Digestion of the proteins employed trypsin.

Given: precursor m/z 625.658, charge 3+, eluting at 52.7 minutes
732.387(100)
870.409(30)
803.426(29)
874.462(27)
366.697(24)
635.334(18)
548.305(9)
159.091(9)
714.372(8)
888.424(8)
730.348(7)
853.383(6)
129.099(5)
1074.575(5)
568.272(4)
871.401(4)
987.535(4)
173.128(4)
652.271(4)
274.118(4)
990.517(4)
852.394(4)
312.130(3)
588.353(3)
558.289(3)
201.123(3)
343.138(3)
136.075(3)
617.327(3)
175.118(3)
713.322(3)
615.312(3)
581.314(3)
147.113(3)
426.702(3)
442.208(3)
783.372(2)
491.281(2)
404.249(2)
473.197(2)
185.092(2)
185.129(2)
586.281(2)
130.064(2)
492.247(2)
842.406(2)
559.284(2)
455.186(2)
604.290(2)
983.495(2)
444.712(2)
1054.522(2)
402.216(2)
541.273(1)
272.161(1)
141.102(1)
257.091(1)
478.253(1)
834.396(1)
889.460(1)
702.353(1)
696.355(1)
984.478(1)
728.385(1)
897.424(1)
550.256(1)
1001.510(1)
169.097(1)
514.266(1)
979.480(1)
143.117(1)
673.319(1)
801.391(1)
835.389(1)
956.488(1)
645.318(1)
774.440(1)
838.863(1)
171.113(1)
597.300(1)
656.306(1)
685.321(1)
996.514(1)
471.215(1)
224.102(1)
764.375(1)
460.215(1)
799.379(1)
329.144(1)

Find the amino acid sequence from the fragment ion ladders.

Precursor m/z 625.658 at 3+ works out to 1873.952 Da neutral mass.

Stepping through the y ions from the C-terminus, beginning from water plus a proton (19.018):
y1 147.113: +128.095 = K
y ion 404.249: +257.136 = tentatively A + W, or E + K, or R + T, order unknown
y ion 491.281: +87.032 = S
y ion 548.305: +57.024 = G
y ion 635.334: +87.029 = S
y ion 732.387: +97.053 = P
y ion 803.426: +71.039 = A
y ion 874.462: +71.036 = A
y ion 987.535: +113.073 = L/I
y ion 1074.575: +87.040 = S
Taking the last y ion from MH+ leaves 800.38 = a gap, left open

b series read N-terminus first; origin at a proton (1.007):
b2 274.118: +273.111 = tentatively C(+57.02) + L/I, or S + W, order unknown
b ion 460.215: +186.097 = tentatively W, or S + V, order unknown
b ion 559.284: +99.069 = V
b ion 673.319: +114.035 = N
b ion 730.348: +57.029 = G
b ion 801.391: +71.043 = A
b ion 888.424: +87.033 = S
b ion 1001.510: +113.086 = L/I

These singly charged ions give only part of the sequence: <273.111><186.097>VNGASLAAPSGS<257.136>K. I and L are not distinguished.

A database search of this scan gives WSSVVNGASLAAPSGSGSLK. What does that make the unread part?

- WS: calculated 273.111, observed 273.111
- SV: calculated 186.100, observed 186.097
- GSL: calculated 257.138, observed 257.136
Calculated mass 1873.953 Da; observed 1873.952 Da.

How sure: 0.99
Interpreted peaks: 147.113 is y1, 404.249 is y4, 491.281 is y5, 548.305 is y6, 635.334 is y7, 732.387 is y8, 366.697 is y8²⁺, 803.426 is y9, 402.216 is y9²⁺, 874.462 is y10, 987.535 is y11, 1074.575 is y12, 274.118 is b2, 460.215 is b4, 559.284 is b5, 673.319 is b6, 730.348 is b7, 801.391 is b8, 888.424 is b9, 1001.510 is b10, 617.327 is y7-H2O, 714.372 is y8-H2O, 343.138 is b3-H2O, 442.208 is b4-H2O, 541.273 is b5-H2O, 656.306 is b6-NH3, 713.322 is b7-NH3, 783.372 is b8-H2O, 870.409 is b9-H2O, 871.401 is b9-NH3, 983.495 is b10-H2O, 984.478 is b10-NH3, 1054.522 is b11-H2O, 702.353 is a7, 141.102 is int AP-CO, 169.097 is int AP, 173.128 is int SL-CO, 185.092 is int PS, 185.129 is int LA, 201.123 is int SL, 272.161 is int ASL, 329.144 is int PSGS, 473.197 is int PSGSGS, 159.091 is W immonium